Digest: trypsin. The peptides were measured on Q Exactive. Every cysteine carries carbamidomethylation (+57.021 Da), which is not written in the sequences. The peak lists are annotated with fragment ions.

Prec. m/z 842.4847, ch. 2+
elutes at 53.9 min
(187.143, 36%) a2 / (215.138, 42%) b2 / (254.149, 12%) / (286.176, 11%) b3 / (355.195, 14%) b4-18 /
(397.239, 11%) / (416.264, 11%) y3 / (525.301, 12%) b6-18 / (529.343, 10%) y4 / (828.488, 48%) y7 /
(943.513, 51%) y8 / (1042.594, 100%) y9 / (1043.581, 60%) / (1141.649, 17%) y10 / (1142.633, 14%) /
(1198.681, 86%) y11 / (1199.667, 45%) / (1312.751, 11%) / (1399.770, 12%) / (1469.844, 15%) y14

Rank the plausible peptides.
TLASLGVVDGELLQLR - almost certain, 99%

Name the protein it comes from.
Integral membrane protein (RAM_03665, A0A9R0U673), residues 60 to 75.

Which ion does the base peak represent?
Ion y9 is the peak at m/z 1042.594: the last 9 residues (VDGELLQLR), charge 1+.

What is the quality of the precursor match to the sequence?
Theory gives m/z 842.4856; the error is then -1.1 ppm.